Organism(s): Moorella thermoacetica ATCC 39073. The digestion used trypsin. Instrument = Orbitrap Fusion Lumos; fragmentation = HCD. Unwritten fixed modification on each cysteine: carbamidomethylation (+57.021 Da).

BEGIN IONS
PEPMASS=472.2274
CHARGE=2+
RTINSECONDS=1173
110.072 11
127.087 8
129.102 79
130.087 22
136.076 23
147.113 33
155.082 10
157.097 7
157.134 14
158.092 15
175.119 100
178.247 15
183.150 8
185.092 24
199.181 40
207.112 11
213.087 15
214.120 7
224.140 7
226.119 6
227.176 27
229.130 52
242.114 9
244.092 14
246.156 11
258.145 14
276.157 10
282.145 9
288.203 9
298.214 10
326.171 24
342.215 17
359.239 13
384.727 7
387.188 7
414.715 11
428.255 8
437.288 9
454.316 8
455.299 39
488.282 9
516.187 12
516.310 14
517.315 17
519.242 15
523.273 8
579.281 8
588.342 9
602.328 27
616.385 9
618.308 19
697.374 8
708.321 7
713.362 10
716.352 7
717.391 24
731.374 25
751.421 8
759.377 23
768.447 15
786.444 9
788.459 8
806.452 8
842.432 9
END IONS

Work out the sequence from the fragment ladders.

The 2+ precursor at m/z 472.2274 corresponds to a neutral mass of 942.440 Da.

From a start of water plus a proton (19.018), the y ions read from the C-terminal end:
y1 175.119: +156.101 = R
y2 288.203: +113.084 = L/I
y3 359.239: +71.036 = A
y4 488.282: +129.043 = E
y5 602.328: +114.046 = N
y6 731.374: +129.046 = E
What remains between the final y ion and the whole peptide (MH+)? 212.07 = a gap that may be D + P (this step gives no order)

These singly charged ions give only part of the sequence: [212.07]ENEALR. Mass does not tell L from I, so L stands for either.

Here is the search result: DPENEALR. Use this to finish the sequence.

212.07 Da is DP, whose residues add up to 212.080.
The whole peptide comes to 942.441 Da, against 942.440 measured.

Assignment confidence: 0.99
Fragment annotation: {"158.092": "y1-NH3+", "175.119": "y1+", "185.092": "a2+", "213.087": "b2+", "288.203": "y2+", "342.215": "y3-NH3+", "359.239": "y3+", "414.715": "y7++", "488.282": "y4+", "602.328": "y5+", "713.362": "y6-H2O+", "731.374": "y6+"}